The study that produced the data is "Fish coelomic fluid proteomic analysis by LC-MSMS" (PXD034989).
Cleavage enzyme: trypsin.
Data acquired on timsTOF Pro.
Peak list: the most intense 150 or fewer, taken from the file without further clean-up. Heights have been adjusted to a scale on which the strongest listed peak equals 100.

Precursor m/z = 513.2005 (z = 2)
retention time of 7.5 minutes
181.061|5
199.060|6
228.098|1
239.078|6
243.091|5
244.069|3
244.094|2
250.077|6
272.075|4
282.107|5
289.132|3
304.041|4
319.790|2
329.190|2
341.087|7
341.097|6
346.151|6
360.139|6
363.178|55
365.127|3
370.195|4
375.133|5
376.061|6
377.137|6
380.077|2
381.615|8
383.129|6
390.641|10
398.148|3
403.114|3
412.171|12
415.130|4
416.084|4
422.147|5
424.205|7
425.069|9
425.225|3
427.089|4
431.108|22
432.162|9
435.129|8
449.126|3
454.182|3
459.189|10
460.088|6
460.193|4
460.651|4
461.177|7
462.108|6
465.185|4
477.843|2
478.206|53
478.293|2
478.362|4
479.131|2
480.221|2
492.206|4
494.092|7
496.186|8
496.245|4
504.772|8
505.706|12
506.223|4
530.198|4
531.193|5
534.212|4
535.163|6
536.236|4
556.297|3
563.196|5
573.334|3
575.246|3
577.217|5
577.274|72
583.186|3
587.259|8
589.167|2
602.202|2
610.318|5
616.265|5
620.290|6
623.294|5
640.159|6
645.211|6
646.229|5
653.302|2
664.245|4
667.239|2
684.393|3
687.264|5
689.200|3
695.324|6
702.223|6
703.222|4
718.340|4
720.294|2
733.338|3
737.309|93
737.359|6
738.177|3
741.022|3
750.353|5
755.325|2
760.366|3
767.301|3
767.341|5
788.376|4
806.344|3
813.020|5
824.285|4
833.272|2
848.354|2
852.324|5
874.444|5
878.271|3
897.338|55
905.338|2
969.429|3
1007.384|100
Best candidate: QC[Carbamidomethyl]C[Carbamidomethyl]VDGMR
Estimated probability: 99%
Theoretical neutral mass: 1024.3889 Da
Bond coverage: 5 of 7
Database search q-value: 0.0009
Neutral mass: 1024.386 Da
Labelled peaks:
ion	m/z
y3	363.178
y4	478.206
y5	577.274
y6	737.309
y7	897.338
b3	449.126
y2-NH3	289.132
y3-NH3	346.151
y4-H2O	460.193
y4-NH3	461.177
b5-H2O	645.211
b6-H2O	702.223
b7-H2O	833.272
C[Carbamidomethyl]VD internal	375.133
C[Carbamidomethyl]C[Carbamidomethyl]VD internal	535.163
b6-H2O iso1	703.222